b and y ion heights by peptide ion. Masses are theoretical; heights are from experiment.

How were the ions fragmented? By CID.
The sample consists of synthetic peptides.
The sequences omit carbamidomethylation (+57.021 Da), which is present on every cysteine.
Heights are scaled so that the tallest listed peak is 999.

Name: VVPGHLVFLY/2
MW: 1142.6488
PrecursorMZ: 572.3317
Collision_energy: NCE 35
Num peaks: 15
182.081 60 y1+
199.144 70 b2+
295.165 40 y2+
296.197 20 b3+
425.253 30 b8++
442.234 90 y3+
473.263 999 y8++
481.795 220 b9++
490.277 30 b5+
541.302 40 y4+
702.430 80 b7+
848.466 10 y7+
849.498 50 b8+
945.519 350 y8+
962.582 110 b9+

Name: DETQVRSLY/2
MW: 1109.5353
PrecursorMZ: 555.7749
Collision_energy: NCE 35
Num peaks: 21
182.081 450 y1+
245.077 130 b2+
295.165 80 y2+
319.187 20 y5++
346.124 150 b3+
365.180 20 b6++
382.197 60 y3+
383.216 50 y6++
408.696 110 b7++
433.740 170 y7++
465.238 959 b8++
474.183 310 b4+
498.261 50 y8++
538.298 919 y4+
573.251 180 b5+
637.367 180 y5+
729.353 140 b6+
765.425 100 y6+
816.385 160 b7+
866.473 160 y7+
929.469 999 b8+

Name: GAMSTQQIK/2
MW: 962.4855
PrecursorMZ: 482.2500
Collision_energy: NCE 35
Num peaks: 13
147.113 80 y1+
260.106 210 b3+
347.138 120 b4+
388.255 120 y3+
418.221 999 y7++
448.186 60 b5+
453.739 40 y8++
516.314 210 y4+
576.245 50 b6+
617.362 270 y5+
704.303 819 b7+
817.387 350 b8+
835.434 120 y7+

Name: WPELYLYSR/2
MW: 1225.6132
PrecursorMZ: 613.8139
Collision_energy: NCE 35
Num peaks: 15
262.151 120 y2+
284.139 90 b2+
351.184 20 y5++
413.182 120 b3+
425.214 380 y3+
520.774 649 y8++
526.266 100 b4+
538.298 569 y4+
689.329 40 b5+
701.362 999 y5+
802.413 50 b6+
814.446 619 y6+
943.488 440 y7+
965.477 20 b7+
1040.541 539 y8+

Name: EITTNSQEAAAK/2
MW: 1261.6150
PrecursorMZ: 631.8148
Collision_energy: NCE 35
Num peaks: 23
218.150 180 y2+
243.134 120 b2+
289.187 200 y3+
344.182 80 b3+
360.224 180 y4+
409.704 60 y8++
445.229 40 b4+
460.228 280 y9++
489.267 220 y5+
510.751 999 y10++
559.272 100 b5+
567.293 120 y11++
617.325 280 y6+
646.304 60 b6+
704.357 779 y7+
774.363 40 b7+
818.400 759 y8+
903.405 80 b8+
919.448 539 y9+
974.443 60 b9+
1020.496 939 y10+
1045.480 100 b10+
1116.517 120 b11+

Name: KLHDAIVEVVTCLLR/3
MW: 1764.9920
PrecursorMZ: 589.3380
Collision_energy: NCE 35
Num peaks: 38
175.119 40 y1+
201.147 10 y3++
242.186 10 b2+
281.163 20 y4++
283.158 10 b5++
288.203 140 y2+
331.686 80 y5++
339.700 40 b6++
379.245 10 b3+
381.221 70 y6++
389.235 160 b7++
401.287 100 y3+
430.755 50 y7++
453.756 460 b8++
494.272 140 b4+
495.276 70 y8++
503.290 999 b9++
544.810 110 y9++
552.824 609 b10++
561.318 460 y4+
565.309 50 b5+
603.348 200 b11++
636.871 20 y11++
662.365 689 y5+
678.393 80 b6+
683.363 130 b12++
694.384 70 y12++
739.905 360 b13++
761.434 420 y6+
762.914 220 y13++
777.462 100 b7+
796.447 500 b14++
819.456 80 y14++
860.502 110 y7+
906.504 100 b8+
989.545 80 y8+
1005.573 110 b9+
1104.641 20 b10+

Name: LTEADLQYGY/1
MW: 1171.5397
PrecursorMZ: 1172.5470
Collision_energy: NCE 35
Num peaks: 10
402.166 20 y3+
415.219 10 b4+
530.225 210 y4+
643.330 220 b6+
758.336 40 y6+
771.388 579 b7+
829.373 60 y7+
934.452 999 b8+
958.415 70 y8+
991.473 400 b9+

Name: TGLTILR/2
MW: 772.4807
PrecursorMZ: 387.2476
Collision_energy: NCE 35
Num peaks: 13
159.076 160 b2+
175.119 70 y1+
272.160 340 b3+
288.203 150 y2+
308.213 180 y5++
336.724 20 y6++
373.208 170 b4+
401.287 320 y3+
486.292 40 b5+
502.335 999 y4+
599.376 30 b6+
615.419 340 y5+
672.440 70 y6+

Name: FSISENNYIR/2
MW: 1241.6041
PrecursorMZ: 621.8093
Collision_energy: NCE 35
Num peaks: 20
175.119 10 y1+
235.108 90 b2+
288.203 100 y2+
348.192 20 b3+
435.224 60 b4+
448.217 20 y7++
451.266 110 y3+
504.759 609 y8++
548.275 40 y9++
564.266 40 b5+
565.309 100 y4+
678.309 20 b6+
679.352 300 y5+
792.352 20 b7+
808.395 300 y6+
895.427 999 y7+
955.416 20 b8+
1008.511 230 y8+
1068.500 50 b9+
1095.543 40 y9+

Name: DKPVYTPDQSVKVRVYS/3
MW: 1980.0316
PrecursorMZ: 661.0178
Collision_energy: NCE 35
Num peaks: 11
244.129 21 b2+
524.283 32 y4+
533.306 54 y9++
623.351 140 y5+
639.346 21 y11++
689.870 54 y12++
751.446 11 y6+
771.402 150 y13++
820.936 43 y14++
869.462 999 y15++
916.441 21 b8+

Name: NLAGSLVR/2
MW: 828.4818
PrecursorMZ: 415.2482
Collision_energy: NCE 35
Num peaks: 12
175.119 10 y1+
228.134 450 b2+
274.187 20 y2+
299.171 200 b3+
356.193 20 b4+
358.227 20 y7++
387.271 40 y3+
443.225 10 b5+
474.303 30 y4+
531.325 410 y5+
602.362 999 y6+
655.377 10 b7+

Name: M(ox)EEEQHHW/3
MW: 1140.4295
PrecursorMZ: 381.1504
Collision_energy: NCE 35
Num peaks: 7
205.097 333 y1+
277.085 166 b2+
304.140 500 y4++
433.183 999 y6++
469.177 500 b7++
479.215 166 y3+
497.704 333 y7++